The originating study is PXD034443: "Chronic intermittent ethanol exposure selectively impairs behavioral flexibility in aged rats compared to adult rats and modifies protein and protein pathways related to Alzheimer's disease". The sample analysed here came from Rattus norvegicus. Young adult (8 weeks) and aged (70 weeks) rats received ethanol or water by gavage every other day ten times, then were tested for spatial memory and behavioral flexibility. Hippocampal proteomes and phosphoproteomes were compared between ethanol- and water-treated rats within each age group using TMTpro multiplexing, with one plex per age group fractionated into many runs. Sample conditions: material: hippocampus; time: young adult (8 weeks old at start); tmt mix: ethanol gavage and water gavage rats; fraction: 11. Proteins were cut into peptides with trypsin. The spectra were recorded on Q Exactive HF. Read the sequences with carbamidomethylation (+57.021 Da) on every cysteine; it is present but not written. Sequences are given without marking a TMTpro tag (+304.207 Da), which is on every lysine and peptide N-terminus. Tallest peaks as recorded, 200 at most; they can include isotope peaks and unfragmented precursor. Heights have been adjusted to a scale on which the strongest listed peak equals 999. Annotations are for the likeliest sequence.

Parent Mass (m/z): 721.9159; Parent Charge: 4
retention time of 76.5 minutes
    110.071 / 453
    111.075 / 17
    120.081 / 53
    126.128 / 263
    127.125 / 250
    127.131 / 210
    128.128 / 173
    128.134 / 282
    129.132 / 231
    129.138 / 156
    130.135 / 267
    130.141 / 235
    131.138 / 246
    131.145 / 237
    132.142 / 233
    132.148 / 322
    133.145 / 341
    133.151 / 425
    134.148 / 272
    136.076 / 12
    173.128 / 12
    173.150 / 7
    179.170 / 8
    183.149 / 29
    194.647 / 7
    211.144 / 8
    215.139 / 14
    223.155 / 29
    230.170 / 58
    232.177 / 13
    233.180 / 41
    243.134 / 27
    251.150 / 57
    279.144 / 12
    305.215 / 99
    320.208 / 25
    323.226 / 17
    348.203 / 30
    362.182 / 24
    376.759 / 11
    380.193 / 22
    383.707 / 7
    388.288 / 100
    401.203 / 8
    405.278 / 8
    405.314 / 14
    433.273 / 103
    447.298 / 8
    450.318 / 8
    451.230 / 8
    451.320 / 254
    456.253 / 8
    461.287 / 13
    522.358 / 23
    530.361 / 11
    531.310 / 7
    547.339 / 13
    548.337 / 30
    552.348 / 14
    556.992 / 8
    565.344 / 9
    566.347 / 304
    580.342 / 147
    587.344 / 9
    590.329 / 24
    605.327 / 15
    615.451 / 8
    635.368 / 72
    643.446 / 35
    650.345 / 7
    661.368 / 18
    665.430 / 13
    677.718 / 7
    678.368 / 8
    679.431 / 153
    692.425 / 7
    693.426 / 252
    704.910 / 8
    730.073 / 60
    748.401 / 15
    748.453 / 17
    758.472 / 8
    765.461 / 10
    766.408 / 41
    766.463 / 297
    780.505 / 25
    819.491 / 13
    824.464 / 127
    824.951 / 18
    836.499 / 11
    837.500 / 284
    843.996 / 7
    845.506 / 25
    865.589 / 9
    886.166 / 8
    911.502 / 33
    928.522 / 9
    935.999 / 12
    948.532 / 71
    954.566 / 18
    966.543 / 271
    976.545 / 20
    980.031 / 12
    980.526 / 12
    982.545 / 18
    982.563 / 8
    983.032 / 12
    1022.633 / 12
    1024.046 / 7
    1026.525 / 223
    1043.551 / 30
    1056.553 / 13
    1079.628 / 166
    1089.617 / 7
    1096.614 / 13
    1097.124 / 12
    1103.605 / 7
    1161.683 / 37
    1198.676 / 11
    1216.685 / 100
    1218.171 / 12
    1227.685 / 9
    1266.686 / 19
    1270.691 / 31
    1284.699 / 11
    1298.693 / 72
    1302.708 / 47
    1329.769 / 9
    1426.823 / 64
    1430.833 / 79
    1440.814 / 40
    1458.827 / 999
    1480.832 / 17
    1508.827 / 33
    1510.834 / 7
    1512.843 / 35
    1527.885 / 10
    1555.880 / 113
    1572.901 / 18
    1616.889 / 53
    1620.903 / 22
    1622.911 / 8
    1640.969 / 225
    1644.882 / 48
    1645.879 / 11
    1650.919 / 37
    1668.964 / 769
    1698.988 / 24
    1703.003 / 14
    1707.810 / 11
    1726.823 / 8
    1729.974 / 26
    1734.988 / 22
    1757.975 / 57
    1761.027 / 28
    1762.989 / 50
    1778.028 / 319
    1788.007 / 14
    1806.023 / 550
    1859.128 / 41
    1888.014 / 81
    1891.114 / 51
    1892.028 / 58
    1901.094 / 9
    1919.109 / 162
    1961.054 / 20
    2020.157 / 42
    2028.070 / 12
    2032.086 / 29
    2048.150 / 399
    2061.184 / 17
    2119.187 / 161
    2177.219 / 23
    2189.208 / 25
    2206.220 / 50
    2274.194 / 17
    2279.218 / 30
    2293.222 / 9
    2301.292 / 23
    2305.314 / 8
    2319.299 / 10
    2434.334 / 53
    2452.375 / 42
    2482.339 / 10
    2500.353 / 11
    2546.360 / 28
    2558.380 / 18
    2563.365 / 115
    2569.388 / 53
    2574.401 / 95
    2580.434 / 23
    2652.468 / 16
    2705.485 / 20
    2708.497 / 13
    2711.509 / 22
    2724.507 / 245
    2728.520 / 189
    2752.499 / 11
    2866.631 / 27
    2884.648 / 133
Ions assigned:
1458.827: b7
1668.964: b9
1806.023: b10
110.071: imm(H)
133.151: reporter
2048.150: b12
133.145: reporter
132.148: reporter
1778.028: a10
566.347: y2
766.463: y4
837.500: y5
128.134: reporter
134.148: reporter
966.543: y6
130.135: reporter
126.128: reporter
451.320: y1
693.426: b3
127.125: reporter
131.138: reporter
131.145: reporter
130.141: reporter
132.142: reporter
129.132: reporter
1640.969: a9
1026.525: b6
127.131: reporter
128.128: reporter
1079.628: y7
1919.109: b11
2119.187: b13
129.138: reporter
679.431: y3
580.342: b2
2884.648: precursor
824.464: b4
1555.880: b8
433.273: b1
1216.685: y8
305.215: intact tag
1430.833: a7
635.368: SDK internal
948.532: y6-H2O
1426.823: y10
251.150: LH internal
120.081: imm(F)
2434.334: b16
1891.114: a11
2206.220: b14
2452.375: y16
2020.157: a12
766.408: MSDK internal
1859.128: y11
1440.814: b7-H2O
643.446: KPL internal
911.502: b5
348.203: PLH internal
548.337: y2-H2O
223.155: LH-CO internal
183.149: PL-CO internal
243.134: LE internal
780.505: KPLH internal
2189.208: b14-NH3
362.182: HLE-H2O internal
590.329: PLHLE internal
2301.292: b15-H2O
380.193: HLE internal
661.368: PLHLEA internal
2061.184: y13
748.453: y4-H2O
111.075: imm(H) M+1
215.139: LE-CO internal
552.348: a2
1788.007: b10-H2O
819.491: y5-H2O
461.287: PLHL internal
665.430: a3
1096.614: y14²⁺
1097.124: y14²⁺ M+1
1218.171: y16-NH3²⁺
530.361: KP internal
1198.676: y8-H2O
2319.299: b15
1527.885: a8
1329.769: y9
1901.094: b11-H2O
758.472: DKPL internal
211.144: PL internal
704.910: y10-H2O²⁺
2305.314: y15
451.230: HLEA internal
401.203: LEAS internal
405.278: a1
1103.605: b14²⁺
531.310: y7-H2O²⁺
Match: QFLMSDKPLHLEASLDK [near certain]
Modified residues: only the fixed ones; Formula: C112[13C]21H217N25[15N]6O36S; Calculated mass: 2883.6350 Da; Error: -0.2 ppm; Protein match: Beta-arrestin-1 (Arrb1, P29066); Neutral mass: 2883.634 Da